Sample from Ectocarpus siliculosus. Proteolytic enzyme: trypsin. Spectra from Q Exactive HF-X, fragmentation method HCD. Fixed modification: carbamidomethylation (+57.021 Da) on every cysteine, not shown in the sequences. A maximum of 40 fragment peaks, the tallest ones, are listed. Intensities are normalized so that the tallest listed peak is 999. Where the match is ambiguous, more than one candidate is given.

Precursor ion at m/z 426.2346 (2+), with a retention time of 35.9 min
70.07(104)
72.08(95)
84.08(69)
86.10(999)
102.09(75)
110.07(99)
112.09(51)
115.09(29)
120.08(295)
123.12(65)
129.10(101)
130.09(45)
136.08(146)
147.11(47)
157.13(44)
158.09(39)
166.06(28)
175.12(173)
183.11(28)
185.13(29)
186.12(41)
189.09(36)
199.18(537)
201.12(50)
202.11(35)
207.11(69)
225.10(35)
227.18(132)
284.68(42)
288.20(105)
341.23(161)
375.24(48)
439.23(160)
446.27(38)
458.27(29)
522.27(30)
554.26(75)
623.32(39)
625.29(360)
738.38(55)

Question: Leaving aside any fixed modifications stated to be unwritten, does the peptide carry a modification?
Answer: No reportable modification.

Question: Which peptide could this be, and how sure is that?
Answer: LLADTYR
Conf.: confident, 99%
Alternative assignments: nothing close

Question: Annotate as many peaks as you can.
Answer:
86.10	imm L/I
199.18	a(2)+
625.29	y(5)+
175.12	y(1)+
439.23	y(3)+
136.08	imm Y
227.18	b(2)+
554.26	y(4)+
738.38	y(6)+
112.09	imm R-NH3
157.13	internal-LA-CO
158.09	y(1)-NH3+
185.13	internal-LA

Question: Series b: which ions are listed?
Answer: b2.

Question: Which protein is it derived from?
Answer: thioredoxin-dependent peroxiredoxin (Esi_0281_0018, D8LK67), residues 173 to 179.